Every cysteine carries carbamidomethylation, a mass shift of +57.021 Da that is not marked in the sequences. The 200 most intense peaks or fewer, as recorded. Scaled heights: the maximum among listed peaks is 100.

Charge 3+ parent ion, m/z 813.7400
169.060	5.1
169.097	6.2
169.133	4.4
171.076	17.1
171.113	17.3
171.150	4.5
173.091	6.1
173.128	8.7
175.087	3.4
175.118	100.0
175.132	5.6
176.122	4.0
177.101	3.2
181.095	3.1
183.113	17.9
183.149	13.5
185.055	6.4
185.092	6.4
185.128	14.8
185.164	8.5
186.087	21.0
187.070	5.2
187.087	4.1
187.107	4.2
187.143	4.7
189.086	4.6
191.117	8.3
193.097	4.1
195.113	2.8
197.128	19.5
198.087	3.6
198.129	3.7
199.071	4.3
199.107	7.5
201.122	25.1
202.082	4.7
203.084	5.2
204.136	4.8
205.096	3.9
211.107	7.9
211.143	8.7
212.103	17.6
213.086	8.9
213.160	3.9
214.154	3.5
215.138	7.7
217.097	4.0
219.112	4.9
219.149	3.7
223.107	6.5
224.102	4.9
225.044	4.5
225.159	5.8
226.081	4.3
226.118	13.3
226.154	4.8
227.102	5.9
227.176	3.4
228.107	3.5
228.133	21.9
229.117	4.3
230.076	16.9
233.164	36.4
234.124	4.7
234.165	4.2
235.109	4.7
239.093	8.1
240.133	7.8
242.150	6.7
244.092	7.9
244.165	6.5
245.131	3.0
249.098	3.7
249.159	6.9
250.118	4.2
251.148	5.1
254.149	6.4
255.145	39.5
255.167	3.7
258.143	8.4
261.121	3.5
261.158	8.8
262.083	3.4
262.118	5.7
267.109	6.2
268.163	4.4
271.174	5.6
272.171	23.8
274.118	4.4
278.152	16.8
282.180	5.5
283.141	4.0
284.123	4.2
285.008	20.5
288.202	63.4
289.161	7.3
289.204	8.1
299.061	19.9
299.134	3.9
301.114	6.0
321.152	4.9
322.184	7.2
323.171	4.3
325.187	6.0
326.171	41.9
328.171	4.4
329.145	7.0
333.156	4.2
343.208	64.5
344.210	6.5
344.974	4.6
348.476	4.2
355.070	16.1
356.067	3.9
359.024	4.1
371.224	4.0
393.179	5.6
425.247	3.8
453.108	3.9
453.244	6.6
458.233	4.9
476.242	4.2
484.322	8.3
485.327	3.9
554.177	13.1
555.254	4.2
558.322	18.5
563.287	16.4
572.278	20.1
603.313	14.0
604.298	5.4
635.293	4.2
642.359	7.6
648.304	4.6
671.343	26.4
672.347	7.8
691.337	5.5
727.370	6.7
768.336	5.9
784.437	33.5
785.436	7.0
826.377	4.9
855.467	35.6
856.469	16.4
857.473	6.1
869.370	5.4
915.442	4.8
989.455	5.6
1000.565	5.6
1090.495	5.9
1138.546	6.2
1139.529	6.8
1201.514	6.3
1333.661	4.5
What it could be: {"GLVTTLHEGDDFGQ[Deamidated]LALVNDAPR": "80%", "GLVTTLHEGDDFGQLALVNDAPR picked at isotope +1": "10%"}
A deamidated peptide is hard to tell from a heavier isotope of the unmodified one.
Protein match: Rap guanine nucleotide exchange factor 3 (RAPGEF3, O95398)
Protein's organism: Homo sapiens
Neutral mass: 2438.198 Da
Peak identities for the first candidate:
175.12	y1
272.17	y2
343.21	y3
458.23	y4
572.28	y5
671.34	y6
784.44	y7
855.47	y8
171.11	b2
371.22	b4
1138.55	b11
255.15	y2-17
555.25	y5-17
284.12	DAP internal
301.11	NDA internal
329.15	VND internal
453.24	TTLH internal
176.12	y1+i
344.21	y3+i
672.35	y6+i
785.44	y7+i
856.47	y8+i
857.47	y8+2i

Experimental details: The specimen is from Homo sapiens. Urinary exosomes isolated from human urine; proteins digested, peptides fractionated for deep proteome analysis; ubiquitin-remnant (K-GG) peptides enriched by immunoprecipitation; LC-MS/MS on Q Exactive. Digestion of the proteins employed trypsin. The fragmentation method was HCD.